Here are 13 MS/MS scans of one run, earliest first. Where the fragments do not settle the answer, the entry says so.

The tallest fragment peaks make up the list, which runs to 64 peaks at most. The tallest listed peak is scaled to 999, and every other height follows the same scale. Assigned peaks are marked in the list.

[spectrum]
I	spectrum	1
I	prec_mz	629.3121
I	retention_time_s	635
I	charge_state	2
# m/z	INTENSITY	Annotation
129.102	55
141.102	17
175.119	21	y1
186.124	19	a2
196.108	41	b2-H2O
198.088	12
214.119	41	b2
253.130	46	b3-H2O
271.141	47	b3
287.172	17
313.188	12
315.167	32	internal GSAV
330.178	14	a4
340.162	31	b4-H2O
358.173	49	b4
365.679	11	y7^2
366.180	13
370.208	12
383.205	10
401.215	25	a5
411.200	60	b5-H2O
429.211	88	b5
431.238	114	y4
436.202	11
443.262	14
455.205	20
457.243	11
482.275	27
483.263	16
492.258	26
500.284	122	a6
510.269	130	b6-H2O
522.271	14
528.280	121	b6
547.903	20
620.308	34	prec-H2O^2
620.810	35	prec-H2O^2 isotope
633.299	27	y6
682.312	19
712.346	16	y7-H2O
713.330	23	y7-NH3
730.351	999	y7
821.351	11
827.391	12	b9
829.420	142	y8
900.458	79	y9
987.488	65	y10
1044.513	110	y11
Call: (fo)-GKGSAVPSDGQAR
Assignment confidence: moderate, 80%
Could also be: GK(fo)GSAVPSDGQAR - very weak, 5%
Localization is not certain.

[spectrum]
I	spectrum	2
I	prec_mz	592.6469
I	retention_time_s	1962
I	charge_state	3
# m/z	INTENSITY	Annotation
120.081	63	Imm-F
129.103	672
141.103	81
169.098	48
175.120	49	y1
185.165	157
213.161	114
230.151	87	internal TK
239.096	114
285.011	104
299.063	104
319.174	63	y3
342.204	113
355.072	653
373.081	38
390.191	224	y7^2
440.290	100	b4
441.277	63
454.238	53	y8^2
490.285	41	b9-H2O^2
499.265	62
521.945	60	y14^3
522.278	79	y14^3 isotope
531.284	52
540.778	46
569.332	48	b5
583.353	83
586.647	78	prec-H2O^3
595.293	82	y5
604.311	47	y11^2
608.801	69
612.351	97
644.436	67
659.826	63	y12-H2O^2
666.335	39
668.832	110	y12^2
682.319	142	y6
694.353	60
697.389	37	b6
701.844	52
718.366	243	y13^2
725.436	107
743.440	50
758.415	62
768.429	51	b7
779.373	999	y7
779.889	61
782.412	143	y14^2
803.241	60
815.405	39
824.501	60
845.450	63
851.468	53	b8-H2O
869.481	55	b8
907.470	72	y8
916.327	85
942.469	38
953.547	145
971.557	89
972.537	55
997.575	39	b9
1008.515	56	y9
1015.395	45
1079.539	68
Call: (fo)-AIKVEQATKPSFESGR
Assignment confidence: moderate, 75%
Could also be: other - very weak, 25%

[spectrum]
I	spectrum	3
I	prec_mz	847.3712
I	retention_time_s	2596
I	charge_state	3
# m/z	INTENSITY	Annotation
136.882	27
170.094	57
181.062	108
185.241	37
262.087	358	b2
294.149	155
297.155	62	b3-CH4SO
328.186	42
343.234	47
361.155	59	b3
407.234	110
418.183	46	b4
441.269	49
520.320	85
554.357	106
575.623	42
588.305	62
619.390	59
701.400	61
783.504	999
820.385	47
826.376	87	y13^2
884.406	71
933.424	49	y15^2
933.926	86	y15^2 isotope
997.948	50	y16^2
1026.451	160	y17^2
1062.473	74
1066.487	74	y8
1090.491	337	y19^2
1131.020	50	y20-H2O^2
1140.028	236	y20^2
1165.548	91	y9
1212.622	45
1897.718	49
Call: NM(ox)VGAGEVDEDLEVETKEEC(cam)E(me)K
Assignment confidence: very weak, 10%
Could also be: NM(ox)VGAGEVDEDLEVE(me)TKEEC(cam)EK - very weak, 10%; NM(ox)VGAGEVDEDLEVETKE(me)EC(cam)EK - very weak, 10%; NM(ox)VGAGEVDEDLEVETKEE(me)C(cam)EK - very weak, 10%; other - weak, 60%
Localization is not certain.

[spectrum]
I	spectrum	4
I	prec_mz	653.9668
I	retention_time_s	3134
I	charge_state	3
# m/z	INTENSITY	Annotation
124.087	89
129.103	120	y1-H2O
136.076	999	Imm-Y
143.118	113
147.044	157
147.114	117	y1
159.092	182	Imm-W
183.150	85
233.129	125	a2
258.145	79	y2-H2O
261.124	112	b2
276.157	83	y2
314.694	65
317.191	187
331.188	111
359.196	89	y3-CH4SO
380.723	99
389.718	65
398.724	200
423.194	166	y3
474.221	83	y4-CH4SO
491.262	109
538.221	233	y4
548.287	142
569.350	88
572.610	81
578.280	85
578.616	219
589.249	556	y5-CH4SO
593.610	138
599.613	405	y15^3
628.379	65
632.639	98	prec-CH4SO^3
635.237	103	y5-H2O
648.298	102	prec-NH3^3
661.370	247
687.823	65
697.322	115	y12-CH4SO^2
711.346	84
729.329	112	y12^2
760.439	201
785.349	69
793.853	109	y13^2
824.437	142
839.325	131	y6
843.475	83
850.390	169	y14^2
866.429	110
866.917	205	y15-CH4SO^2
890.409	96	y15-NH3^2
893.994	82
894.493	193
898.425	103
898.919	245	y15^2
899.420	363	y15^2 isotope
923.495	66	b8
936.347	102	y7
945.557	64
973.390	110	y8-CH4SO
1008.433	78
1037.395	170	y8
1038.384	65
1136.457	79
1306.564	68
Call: YPIEHGIITN(-nh3)WDDM(ox)EK
Assignment confidence: moderate, 75%
Could also be: other - very weak, 25%

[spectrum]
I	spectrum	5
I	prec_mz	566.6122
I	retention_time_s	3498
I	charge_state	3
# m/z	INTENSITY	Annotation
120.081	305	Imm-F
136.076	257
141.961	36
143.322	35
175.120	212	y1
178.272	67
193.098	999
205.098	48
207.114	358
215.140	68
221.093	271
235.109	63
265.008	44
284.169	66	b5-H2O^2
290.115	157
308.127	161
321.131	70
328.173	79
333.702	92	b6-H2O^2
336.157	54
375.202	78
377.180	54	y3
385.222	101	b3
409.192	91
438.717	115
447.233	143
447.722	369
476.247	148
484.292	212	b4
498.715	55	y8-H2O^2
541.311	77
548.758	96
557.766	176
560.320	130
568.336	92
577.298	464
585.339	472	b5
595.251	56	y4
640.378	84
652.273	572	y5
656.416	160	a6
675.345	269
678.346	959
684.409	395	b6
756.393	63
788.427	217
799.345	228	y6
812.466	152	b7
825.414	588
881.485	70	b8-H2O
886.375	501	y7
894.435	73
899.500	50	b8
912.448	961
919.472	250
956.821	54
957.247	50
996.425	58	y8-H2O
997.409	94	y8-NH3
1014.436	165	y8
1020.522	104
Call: RLDVTVQSFGW(diox)SDR
Assignment confidence: strong, 90%

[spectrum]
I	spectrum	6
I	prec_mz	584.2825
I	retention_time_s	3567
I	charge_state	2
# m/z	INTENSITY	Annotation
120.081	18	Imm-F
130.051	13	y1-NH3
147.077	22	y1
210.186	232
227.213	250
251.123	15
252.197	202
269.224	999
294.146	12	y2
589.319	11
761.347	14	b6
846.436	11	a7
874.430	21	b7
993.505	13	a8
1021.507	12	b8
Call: FRC(cam)PEALFQ
Assignment confidence: weak, 45%
Could also be: FRC(cam)PEAIFQ - weak, 45%; other - very weak, 10%
The sequence fits with Ile and with Leu.

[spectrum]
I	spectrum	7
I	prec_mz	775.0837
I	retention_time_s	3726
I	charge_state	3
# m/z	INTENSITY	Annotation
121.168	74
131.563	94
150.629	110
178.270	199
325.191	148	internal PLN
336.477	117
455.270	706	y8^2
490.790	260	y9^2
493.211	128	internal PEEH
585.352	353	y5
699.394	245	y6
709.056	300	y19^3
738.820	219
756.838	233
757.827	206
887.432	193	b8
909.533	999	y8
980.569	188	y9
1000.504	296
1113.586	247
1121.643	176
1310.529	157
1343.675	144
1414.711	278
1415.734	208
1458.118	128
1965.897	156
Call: (fo)-VAPEEHPVLLTEAPLNPKANR
Assignment confidence: very weak, 35%
Could also be: other - moderate, 65%

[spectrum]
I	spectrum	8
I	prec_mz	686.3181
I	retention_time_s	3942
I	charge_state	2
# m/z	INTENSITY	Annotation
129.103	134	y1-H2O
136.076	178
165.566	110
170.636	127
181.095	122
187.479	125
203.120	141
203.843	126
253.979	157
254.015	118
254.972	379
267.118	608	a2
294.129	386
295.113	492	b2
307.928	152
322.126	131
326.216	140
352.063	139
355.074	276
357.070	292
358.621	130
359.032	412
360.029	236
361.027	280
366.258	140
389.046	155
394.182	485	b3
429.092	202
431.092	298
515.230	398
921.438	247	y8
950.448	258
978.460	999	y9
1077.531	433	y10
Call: M(ox)FVGGLSWDTS(fo)K
Assignment confidence: very weak, 15%
Could also be: M(ox)FVGGLS(fo)WDTSK - very weak, 15%; M(ox)FVGGLSWDT(fo)SK - very weak, 10%; other - weak, 60%
Localization is not certain.

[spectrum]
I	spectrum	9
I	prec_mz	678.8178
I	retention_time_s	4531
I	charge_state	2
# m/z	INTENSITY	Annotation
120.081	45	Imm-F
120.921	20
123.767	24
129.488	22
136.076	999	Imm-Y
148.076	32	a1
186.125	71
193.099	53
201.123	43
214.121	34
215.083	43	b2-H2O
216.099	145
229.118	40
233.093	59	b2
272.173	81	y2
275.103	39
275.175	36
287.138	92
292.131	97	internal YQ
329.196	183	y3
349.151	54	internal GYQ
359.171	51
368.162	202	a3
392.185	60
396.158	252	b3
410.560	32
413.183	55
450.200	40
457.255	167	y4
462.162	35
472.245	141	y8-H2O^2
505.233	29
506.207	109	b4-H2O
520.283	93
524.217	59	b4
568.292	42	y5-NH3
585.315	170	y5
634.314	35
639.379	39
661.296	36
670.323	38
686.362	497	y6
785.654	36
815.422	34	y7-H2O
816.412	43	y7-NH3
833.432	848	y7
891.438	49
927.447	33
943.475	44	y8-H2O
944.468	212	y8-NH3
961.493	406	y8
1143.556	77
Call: (fo)-FGYQFTQQGPR
Assignment confidence: strong, 85%
Could also be: other - very weak, 15%

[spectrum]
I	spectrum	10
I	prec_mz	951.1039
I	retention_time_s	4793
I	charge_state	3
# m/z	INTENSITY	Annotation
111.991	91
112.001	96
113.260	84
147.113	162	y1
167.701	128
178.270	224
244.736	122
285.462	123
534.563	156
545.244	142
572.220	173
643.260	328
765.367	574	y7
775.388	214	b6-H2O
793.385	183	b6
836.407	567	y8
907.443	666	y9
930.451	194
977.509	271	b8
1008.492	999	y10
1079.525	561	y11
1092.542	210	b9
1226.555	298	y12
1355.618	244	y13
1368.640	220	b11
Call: EKLC(cam)YVALDFEQEM(ox)ATAAS(fo)SSSLEK
Assignment confidence: very weak, 20%
Could also be: EKLC(cam)YVALDFEQEM(ox)ATAASS(fo)SSLEK - very weak, 20%; EKLC(cam)YVALDFEQEM(ox)ATAASSS(fo)SLEK - very weak, 20%; EKLC(cam)YVALDFEQEM(ox)ATAASSSS(fo)LEK - very weak, 20%
Localization is not certain.

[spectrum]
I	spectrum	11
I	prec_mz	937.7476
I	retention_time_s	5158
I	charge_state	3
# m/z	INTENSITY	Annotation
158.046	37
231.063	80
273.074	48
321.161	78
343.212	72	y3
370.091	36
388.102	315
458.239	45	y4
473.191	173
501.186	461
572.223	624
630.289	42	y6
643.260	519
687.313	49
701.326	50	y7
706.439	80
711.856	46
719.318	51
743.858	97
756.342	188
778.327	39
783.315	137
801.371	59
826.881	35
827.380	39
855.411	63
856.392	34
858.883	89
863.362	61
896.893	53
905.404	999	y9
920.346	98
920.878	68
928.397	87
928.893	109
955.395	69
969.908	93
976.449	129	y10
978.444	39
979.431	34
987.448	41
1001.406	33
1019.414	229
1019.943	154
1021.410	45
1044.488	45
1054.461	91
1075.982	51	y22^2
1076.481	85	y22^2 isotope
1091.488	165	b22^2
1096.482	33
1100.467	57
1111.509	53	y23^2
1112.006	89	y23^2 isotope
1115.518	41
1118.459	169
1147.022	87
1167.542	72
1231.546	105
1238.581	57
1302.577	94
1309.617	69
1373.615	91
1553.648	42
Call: MDDDIAALVVDNGSGMCKAGFAGDDAPR
Assignment confidence: moderate, 65%
Could also be: other - very weak, 35%

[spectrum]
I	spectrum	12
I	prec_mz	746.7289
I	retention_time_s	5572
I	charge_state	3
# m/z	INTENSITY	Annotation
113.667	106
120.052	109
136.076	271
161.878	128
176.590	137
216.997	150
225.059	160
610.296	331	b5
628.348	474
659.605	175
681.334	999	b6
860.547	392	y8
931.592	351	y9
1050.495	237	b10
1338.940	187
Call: RN(-nh3)QDLAPNSAEQASILSLVTK
Assignment confidence: very weak, 25%
Could also be: RNQ(-nh3)DLAPNSAEQASILSLVTK - very weak, 15%; other - weak, 60%
Localization is not certain.

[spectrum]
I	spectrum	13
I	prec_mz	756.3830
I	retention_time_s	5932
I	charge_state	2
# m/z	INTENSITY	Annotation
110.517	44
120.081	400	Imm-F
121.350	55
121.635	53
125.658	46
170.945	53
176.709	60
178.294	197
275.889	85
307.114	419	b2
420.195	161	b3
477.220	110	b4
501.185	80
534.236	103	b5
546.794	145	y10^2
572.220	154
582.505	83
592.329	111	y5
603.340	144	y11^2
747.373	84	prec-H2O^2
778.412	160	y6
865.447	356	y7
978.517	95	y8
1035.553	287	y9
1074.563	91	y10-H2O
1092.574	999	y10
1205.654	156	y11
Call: (fo)-MFIGGLSWDTTKK
Assignment confidence: strong, 90%

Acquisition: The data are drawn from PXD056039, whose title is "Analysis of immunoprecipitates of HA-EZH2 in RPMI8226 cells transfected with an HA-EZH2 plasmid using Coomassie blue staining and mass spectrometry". Organism of origin: Homo sapiens. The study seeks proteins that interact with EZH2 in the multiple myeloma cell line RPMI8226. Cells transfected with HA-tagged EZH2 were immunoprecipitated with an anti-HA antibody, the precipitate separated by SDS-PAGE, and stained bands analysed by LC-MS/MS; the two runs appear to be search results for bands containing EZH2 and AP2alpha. Sample conditions: strain: RPMI8226; material: myeloma cell line immunoprecipitate; genotype: transfected with HA-EZH2 plasmid; treatment: anti-HA immunoprecipitation (bait HA-EZH2); extract: anti-HA immunoprecipitate, SDS-PAGE gel band, trypsin digest. Digestion was done with trypsin. The peptide ions were fragmented by HCD; the mass spectrometer was LTQ Orbitrap.